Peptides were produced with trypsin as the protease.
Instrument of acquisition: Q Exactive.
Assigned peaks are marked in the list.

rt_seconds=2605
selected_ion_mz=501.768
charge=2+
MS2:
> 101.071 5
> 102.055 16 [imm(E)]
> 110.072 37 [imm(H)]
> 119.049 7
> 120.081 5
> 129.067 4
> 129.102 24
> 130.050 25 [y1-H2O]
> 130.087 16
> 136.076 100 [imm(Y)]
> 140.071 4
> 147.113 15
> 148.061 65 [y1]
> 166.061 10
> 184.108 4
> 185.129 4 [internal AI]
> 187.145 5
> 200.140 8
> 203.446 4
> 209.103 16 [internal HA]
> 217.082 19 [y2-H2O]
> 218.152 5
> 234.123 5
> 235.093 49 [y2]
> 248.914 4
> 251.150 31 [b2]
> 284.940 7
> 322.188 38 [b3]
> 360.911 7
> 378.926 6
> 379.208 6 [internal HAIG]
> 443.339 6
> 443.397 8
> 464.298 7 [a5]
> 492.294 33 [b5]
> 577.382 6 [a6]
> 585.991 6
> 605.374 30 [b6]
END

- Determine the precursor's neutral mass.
  First m/z − 1.00728, then × 2: 1001.521 Da.

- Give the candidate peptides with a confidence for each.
  #1 IHAIGLYSE (99%)

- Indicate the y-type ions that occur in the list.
  y1 and y2.

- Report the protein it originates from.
  Acetyl-coenzyme A carboxylase carboxyl transferase subunit alpha (accA, A0AA87TFQ8, Treponema medium), residues 302 to 310.

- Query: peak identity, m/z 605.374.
  The peak at m/z 605.374 comes from b6, that is, the first 6 residues (IHAIGL), charge 1+.

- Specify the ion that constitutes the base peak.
  Peak at m/z 136.076, assigned imm(Y): the immonium ion of tyrosine.